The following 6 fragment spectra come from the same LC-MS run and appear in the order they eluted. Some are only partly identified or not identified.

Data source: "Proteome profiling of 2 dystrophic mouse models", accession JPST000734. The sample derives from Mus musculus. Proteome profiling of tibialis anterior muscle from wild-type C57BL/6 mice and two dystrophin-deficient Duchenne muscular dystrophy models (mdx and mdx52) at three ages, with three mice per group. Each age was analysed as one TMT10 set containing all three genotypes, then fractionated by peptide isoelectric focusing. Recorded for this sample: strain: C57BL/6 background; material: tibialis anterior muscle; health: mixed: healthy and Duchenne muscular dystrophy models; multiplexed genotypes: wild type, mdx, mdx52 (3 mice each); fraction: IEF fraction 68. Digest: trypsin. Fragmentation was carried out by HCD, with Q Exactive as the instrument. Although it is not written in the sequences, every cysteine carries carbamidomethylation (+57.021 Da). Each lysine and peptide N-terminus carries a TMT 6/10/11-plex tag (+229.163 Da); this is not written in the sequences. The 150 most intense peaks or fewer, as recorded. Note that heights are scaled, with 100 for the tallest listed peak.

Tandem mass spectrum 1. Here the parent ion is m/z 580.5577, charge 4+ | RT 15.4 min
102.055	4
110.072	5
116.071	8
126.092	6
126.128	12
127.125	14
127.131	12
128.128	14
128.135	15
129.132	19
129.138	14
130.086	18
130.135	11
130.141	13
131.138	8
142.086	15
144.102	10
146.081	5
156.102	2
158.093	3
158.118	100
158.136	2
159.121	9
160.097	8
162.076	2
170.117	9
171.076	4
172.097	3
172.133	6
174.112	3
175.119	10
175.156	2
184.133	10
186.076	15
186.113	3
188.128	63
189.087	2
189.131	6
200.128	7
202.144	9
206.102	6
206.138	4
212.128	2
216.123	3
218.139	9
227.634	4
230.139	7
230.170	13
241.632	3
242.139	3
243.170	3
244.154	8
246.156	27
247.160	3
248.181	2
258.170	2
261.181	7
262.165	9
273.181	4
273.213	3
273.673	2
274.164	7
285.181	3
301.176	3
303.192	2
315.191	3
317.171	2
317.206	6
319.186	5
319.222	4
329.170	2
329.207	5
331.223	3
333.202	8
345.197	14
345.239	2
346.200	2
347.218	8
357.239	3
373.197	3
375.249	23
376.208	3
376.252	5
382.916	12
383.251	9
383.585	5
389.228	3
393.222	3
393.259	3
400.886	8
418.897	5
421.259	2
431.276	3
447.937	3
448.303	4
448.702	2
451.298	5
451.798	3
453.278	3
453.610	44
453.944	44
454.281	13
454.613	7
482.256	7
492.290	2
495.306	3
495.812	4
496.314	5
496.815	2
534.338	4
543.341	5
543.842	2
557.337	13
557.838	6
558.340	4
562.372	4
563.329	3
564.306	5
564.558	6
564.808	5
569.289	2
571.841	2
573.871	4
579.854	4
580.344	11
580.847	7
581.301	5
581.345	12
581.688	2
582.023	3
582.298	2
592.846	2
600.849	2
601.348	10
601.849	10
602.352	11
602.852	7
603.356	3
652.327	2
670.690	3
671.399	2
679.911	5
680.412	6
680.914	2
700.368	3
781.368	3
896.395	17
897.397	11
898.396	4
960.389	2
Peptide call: DHSM[+15.9949]EDPDKKGEAR as its M+1 isotope
Estimated probability: 0.98
Next best: none in contention
Mods: oxidation on M4 | Chemical formula: C88[13C]12H163N24[15N]3O33S | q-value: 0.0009
Labelled peaks: 102.055 E immonium, 110.072 H immonium, 126.128 reporter, 127.125 reporter, 127.131 reporter, 128.128 reporter, 128.135 reporter, 129.132 reporter, 129.138 reporter, 130.135 reporter, 130.141 reporter, 131.138 reporter, 158.093 y1-NH3, 175.119 y1, 230.170 whole tag, 241.632 b2 2+, 246.156 y2, 247.160 y2 13C, 317.206 a1, 345.197 b1, 346.200 b1 13C, 382.916 y6 3+, 383.251 y6 3+ 13C, 383.585 y6 3+ 13C2, 421.259 y7 3+, 453.610 y8 3+, 453.944 y8 3+ 13C, 454.281 y8 3+ 13C2, 454.613 y8 3+ 13C3, 482.256 b2, 564.306 parent-CH4SO 4+, 564.558 parent-CH4SO 4+ 13C, 564.808 parent-CH4SO 4+ 13C2, 569.289 b3, 573.871 y6 2+, 652.327 b4-CH4SO, 671.399 y8-NH3 2+, 679.911 y8 2+, 680.412 y8 2+ 13C, 680.914 y8 2+ 13C2, 781.368 b5-CH4SO, 896.395 b6-CH4SO, 897.397 b6-CH4SO 13C, 898.396 b6-CH4SO 13C2, 960.389 b6

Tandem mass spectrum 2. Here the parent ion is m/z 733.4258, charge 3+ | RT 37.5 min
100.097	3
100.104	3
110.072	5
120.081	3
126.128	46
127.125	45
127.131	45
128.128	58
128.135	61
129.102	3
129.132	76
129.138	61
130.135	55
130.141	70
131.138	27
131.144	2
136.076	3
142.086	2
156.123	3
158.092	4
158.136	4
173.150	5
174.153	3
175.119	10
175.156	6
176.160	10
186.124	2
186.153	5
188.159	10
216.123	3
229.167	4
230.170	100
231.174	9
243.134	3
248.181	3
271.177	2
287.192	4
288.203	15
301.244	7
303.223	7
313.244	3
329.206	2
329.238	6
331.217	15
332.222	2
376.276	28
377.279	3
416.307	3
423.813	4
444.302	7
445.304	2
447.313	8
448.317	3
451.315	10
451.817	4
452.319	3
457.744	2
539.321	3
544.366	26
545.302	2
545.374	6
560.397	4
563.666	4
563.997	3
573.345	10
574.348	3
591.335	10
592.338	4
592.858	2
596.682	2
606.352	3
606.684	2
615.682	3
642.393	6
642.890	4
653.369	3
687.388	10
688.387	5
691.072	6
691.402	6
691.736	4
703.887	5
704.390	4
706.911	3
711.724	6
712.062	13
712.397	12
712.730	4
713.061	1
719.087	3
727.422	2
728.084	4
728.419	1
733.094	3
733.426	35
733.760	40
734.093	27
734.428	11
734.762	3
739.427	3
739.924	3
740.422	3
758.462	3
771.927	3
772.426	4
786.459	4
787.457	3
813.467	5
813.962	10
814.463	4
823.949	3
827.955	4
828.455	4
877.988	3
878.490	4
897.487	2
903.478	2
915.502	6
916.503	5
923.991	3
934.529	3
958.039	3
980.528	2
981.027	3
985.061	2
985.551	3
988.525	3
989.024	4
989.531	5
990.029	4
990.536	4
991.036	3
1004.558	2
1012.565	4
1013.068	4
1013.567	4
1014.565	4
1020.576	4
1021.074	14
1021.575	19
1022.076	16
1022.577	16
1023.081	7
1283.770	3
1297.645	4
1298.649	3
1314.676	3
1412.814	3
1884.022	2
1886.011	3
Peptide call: TLENVEVN[-17.0265]GEKPAK
Estimated probability: 0.70
Next best: none in contention
Labelled peaks: 126.128 reporter, 127.125 reporter, 127.131 reporter, 128.128 reporter, 128.135 reporter, 129.132 reporter, 129.138 reporter, 130.135 reporter, 130.141 reporter, 131.138 reporter, 131.144 reporter, 230.170 whole tag, 231.174 whole tag 13C, 303.223 a1, 331.217 b1, 332.222 b1 13C, 376.276 y1, 377.279 y1 13C, 416.307 a2, 444.302 b2, 445.304 b2 13C, 447.313 y2, 448.317 y2 13C, 451.315 y4 2+, 451.817 y4 2+ 13C, 452.319 y4 2+ 13C2, 544.366 y3, 545.374 y3 13C, 573.345 b3, 574.348 b3 13C, 592.858 y7 2+, 642.393 y8 2+, 642.890 y8 2+ 13C, 687.388 b4, 688.387 b4 13C, 706.911 y9 2+, 727.422 parent-H2O 3+, 733.426 parent 3+, 733.760 parent 3+ 13C, 734.093 parent 3+ 13C2, 734.428 parent 3+ 13C3, 758.462 a5, 786.459 b5, 787.457 b5 13C, 813.467 y11 2+, 813.962 y11 2+ 13C, 814.463 y11 2+ 13C2, 827.955 b11 2+, 828.455 b11 2+ 13C, 877.988 y12 2+, 878.490 y12 2+ 13C, 897.487 b6-H2O, 915.502 b6, 916.503 b6 13C, 934.529 y13 2+, 1283.770 y8, 1297.645 b10, 1298.649 b10 13C, 1412.814 y9

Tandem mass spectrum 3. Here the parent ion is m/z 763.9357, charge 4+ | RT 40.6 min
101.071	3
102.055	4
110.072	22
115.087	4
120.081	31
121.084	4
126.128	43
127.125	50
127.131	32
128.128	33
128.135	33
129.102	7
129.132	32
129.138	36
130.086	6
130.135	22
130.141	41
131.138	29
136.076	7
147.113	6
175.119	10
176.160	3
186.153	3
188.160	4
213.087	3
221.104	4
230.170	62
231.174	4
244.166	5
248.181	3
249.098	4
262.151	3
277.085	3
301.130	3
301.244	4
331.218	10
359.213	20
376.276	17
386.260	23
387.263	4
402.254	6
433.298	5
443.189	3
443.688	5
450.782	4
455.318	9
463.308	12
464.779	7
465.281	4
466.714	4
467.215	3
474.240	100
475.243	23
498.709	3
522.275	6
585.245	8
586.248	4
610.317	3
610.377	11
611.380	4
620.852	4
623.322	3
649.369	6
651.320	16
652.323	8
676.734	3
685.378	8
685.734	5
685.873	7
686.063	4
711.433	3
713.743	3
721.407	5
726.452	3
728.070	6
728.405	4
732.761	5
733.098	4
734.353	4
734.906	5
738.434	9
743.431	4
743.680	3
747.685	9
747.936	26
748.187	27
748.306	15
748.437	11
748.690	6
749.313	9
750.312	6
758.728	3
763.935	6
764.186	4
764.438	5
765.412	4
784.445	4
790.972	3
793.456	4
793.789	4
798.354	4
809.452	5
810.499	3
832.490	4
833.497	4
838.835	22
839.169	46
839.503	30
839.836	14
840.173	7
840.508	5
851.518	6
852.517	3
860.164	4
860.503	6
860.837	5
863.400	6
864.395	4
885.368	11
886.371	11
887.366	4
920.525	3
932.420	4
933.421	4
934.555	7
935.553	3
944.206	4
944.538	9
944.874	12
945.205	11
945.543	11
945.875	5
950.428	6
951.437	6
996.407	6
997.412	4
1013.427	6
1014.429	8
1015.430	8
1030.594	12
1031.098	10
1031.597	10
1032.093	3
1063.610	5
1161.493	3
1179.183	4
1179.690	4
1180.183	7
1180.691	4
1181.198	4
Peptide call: EDPKPSQEVVKEM[+15.9949]IQFSK as its M+1 isotope
Estimated probability: 0.99
Next best: none in contention
Mods: oxidation on M13 | Chemical formula: C125[13C]16H231N27[15N]4O40S | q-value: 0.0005
Labelled peaks: 101.071 Q immonium, 102.055 E immonium, 120.081 F immonium, 121.084 F immonium 13C, 126.128 reporter, 127.125 reporter, 127.131 reporter, 128.128 reporter, 128.135 reporter, 129.132 reporter, 129.138 reporter, 130.135 reporter, 130.141 reporter, 131.138 reporter, 230.170 whole tag, 231.174 whole tag 13C, 331.218 a1, 359.213 b1, 376.276 y1, 463.308 y2, 464.779 b4 2+, 465.281 b4 2+ 13C, 474.240 b2, 475.243 b2 13C, 610.377 y3, 611.380 y3 13C, 620.852 b7 2+, 685.378 b8 2+, 721.407 y4-NH3, 734.906 b9 2+, 738.434 y4, 747.685 parent-CH4SO 4+, 747.936 parent-CH4SO 4+ 13C, 748.187 parent-CH4SO 4+ 13C2, 748.437 parent-CH4SO 4+ 13C3, 784.445 b10 2+, 851.518 y5, 852.517 y5 13C, 860.164 y16 3+, 860.503 y16 3+ 13C, 860.837 y16 3+ 13C2, 934.555 y6-CH4SO, 935.553 y6-CH4SO 13C

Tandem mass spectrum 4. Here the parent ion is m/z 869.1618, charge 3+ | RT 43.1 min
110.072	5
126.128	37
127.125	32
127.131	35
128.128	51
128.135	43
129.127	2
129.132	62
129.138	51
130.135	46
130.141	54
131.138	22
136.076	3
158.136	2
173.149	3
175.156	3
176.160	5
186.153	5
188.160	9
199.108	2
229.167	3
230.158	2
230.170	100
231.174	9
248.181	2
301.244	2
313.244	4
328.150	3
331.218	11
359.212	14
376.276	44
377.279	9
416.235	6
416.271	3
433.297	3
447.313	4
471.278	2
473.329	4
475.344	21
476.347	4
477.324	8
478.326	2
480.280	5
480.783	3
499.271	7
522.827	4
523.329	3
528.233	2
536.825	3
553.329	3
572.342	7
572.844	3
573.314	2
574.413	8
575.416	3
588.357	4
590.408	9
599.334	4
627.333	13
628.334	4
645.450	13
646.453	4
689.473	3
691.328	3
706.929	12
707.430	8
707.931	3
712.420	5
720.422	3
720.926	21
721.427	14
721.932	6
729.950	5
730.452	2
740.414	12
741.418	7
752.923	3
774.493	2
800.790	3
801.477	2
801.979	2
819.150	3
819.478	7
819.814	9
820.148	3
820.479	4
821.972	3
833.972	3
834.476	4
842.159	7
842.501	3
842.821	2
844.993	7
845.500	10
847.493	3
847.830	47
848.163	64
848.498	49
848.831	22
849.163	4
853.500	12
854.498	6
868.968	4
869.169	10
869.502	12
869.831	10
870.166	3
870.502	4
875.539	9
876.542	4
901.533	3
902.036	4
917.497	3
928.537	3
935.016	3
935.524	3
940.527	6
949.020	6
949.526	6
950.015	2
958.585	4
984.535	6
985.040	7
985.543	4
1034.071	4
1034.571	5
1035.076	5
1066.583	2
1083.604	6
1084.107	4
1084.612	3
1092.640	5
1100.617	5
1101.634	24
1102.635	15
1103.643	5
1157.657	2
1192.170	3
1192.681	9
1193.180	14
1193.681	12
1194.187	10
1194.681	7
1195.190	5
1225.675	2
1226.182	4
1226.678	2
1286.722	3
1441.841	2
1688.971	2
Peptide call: EGM[+15.9949]QLISE[+14.0157]KPETEAVVK
Estimated probability: 0.90
Next best: none in contention
Mods: oxidation on M3 and methylation on E8 | Chemical formula: C106[13C]12H200N23[15N]3O36S | Mass error: -0.7 ppm | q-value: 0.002
Labelled peaks: 126.128 reporter, 127.125 reporter, 127.131 reporter, 128.128 reporter, 128.135 reporter, 129.127 reporter, 129.132 reporter, 129.138 reporter, 130.135 reporter, 130.141 reporter, 131.138 reporter, 230.170 whole tag, 231.174 whole tag 13C, 328.150 internal-PET, 331.218 a1, 359.212 b1, 376.276 y1, 377.279 y1 13C, 416.235 b2, 475.344 y2, 476.347 y2 13C, 499.271 b3-CH4SO, 528.233 internal-PETEA, 574.413 y3, 575.416 y3 13C, 588.357 internal-SE[+14.0157]K, 627.333 b4-CH4SO, 628.334 b4-CH4SO 13C, 645.450 y4, 646.453 y4 13C, 691.328 b4, 729.950 y9 2+, 730.452 y9 2+ 13C, 740.414 b5-CH4SO, 741.418 b5-CH4SO 13C, 752.923 b9 2+, 774.493 y5, 801.477 y10 2+, 801.979 y10 2+ 13C, 844.993 y11 2+, 845.500 y11 2+ 13C, 847.830 parent-CH4SO 3+, 848.163 parent-CH4SO 3+ 13C, 848.498 parent-CH4SO 3+ 13C2, 848.831 parent-CH4SO 3+ 13C3, 853.500 b6-CH4SO, 854.498 b6-CH4SO 13C, 875.539 y6, 876.542 y6 13C, 901.533 y12 2+, 902.036 y12 2+ 13C, 917.497 b6, 940.527 b7-CH4SO, 1101.634 y8, 1102.635 y8 13C, 1103.643 y8 13C2, 1688.971 y11

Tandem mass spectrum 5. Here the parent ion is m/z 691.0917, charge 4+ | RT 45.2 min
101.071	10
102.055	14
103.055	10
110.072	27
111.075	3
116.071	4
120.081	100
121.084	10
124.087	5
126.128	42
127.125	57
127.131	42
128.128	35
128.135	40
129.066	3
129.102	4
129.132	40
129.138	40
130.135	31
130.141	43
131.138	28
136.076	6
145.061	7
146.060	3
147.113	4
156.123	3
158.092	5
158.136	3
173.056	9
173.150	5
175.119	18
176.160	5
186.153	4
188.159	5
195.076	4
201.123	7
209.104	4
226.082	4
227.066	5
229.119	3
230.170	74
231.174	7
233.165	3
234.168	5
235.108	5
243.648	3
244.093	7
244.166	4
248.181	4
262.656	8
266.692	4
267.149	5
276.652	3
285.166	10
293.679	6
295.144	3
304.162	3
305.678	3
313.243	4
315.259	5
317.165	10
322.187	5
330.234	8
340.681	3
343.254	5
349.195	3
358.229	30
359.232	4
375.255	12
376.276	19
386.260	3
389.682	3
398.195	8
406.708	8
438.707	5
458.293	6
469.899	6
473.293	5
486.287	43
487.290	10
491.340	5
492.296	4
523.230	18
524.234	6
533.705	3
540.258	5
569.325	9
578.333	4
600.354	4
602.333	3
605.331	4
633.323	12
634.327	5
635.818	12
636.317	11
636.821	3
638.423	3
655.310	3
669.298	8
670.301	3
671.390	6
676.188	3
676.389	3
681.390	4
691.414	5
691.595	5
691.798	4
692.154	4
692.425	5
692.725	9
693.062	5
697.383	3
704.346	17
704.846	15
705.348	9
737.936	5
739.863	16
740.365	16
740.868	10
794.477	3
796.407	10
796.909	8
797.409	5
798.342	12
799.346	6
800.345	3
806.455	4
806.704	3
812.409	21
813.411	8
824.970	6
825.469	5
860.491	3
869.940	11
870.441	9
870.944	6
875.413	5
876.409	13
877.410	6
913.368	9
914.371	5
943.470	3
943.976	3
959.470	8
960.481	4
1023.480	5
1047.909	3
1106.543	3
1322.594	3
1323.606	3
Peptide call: QQM[+15.9949]QDFFLAHKDEEW[+31.9898]FR
Estimated probability: 0.90
Next best: none in contention
Mods: oxidation on M3 and dioxidation on W15 | Chemical formula: C119[13C]8H183N29[15N]2O36S | Mass error: +0.2 ppm | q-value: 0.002
Labelled peaks: 101.071 Q immonium, 102.055 E immonium, 110.072 H immonium, 111.075 H immonium 13C, 120.081 F immonium, 121.084 F immonium 13C, 126.128 reporter, 127.125 reporter, 127.131 reporter, 128.128 reporter, 128.135 reporter, 129.132 reporter, 129.138 reporter, 130.135 reporter, 130.141 reporter, 131.138 reporter, 158.092 y1-NH3, 175.119 y1, 209.104 internal-AH, 230.170 whole tag, 231.174 whole tag 13C, 244.093 internal-QD, 267.149 internal-FF-CO, 295.144 internal-FF, 322.187 y2, 330.234 a1, 358.229 b1, 359.232 b1 13C, 458.293 a2, 469.899 y8 3+, 473.293 internal-KD, 486.287 b2, 487.290 b2 13C, 523.230 y3-NH3, 524.234 y3-NH3 13C, 540.258 y3, 569.325 b3-CH4SO, 602.333 internal-KDE, 605.331 a3, 633.323 b3, 634.327 b3 13C, 635.818 y7 2+, 636.317 y7 2+ 13C, 636.821 y7 2+ 13C2, 669.298 y4, 670.301 y4 13C, 681.390 internal-AHKD, 697.383 b4-CH4SO, 704.346 y8 2+, 704.846 y8 2+ 13C, 705.348 y8 2+ 13C2, 739.863 y9 2+, 740.365 y9 2+ 13C, 740.868 y9 2+ 13C2, 796.407 y10 2+, 796.909 y10 2+ 13C, 797.409 y10 2+ 13C2, 798.342 y5, 799.346 y5 13C, 800.345 y5 13C2, 812.409 b5-CH4SO, 813.411 b5-CH4SO 13C, 869.940 y11 2+, 870.441 y11 2+ 13C, 870.944 y11 2+ 13C2, 876.409 b5, 877.410 b5 13C, 913.368 y6, 914.371 y6 13C, 943.470 y12 2+, 943.976 y12 2+ 13C, 1023.480 b6, 1106.543 b7-CH4SO

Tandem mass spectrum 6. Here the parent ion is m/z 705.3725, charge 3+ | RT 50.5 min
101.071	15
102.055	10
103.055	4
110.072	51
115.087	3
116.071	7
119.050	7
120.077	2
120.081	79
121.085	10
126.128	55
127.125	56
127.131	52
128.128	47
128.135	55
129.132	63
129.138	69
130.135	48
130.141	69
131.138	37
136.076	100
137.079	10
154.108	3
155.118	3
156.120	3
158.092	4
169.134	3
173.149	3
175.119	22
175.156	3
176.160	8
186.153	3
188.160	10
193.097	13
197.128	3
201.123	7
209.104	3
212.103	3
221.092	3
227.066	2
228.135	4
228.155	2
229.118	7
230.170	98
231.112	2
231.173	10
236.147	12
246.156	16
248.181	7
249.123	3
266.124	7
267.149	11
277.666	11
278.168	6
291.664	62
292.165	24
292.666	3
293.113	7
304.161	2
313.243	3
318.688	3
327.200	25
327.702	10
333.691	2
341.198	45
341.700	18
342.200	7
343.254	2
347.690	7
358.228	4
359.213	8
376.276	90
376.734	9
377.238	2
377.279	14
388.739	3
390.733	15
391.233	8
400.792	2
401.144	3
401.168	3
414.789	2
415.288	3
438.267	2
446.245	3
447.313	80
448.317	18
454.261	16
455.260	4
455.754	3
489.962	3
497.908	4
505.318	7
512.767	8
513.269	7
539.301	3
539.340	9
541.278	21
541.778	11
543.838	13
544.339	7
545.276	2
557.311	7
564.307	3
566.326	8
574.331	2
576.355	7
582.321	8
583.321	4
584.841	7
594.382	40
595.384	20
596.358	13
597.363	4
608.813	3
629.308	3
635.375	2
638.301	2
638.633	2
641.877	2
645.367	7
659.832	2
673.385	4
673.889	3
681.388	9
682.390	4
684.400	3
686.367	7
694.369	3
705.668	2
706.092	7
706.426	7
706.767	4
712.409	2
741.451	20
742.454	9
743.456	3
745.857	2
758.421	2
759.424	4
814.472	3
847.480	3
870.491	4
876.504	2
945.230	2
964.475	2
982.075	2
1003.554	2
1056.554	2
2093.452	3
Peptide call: AH[+15.9949]QVVEDGYEFFAK
Estimated probability: 0.75
Next best: none in contention
Labelled peaks: 101.071 Q immonium, 102.055 E immonium, 110.072 H immonium, 120.081 F immonium, 121.085 F immonium 13C, 126.128 reporter, 127.125 reporter, 127.131 reporter, 128.128 reporter, 128.135 reporter, 129.132 reporter, 129.138 reporter, 130.135 reporter, 130.141 reporter, 131.138 reporter, 136.076 Y immonium, 137.079 Y immonium 13C, 193.097 internal-GY-CO, 201.123 internal-VE-CO, 221.092 internal-GY, 228.135 internal-QV, 229.118 internal-VE, 230.170 whole tag, 231.173 whole tag 13C, 291.664 b3 2+, 292.165 b3 2+ 13C, 292.666 b3 2+ 13C2, 293.113 internal-YE, 327.200 internal-QVV, 341.198 b4 2+, 341.700 b4 2+ 13C, 342.200 b4 2+ 13C2, 376.276 y1, 377.279 y1 13C, 390.733 b5 2+, 391.233 b5 2+ 13C, 401.168 internal-VEDG, 446.245 b6-H2O 2+, 447.313 y2, 448.317 y2 13C, 454.261 b2, 455.260 b2 13C, 512.767 b7 2+, 513.269 b7 2+ 13C, 541.278 b8 2+, 541.778 b8 2+ 13C, 564.307 b3-H2O, 582.321 b3, 583.321 b3 13C, 594.382 y3, 595.384 y3 13C, 681.388 b4, 682.390 b4 13C, 741.451 y4, 742.454 y4 13C, 743.456 y4 13C2, 870.491 y5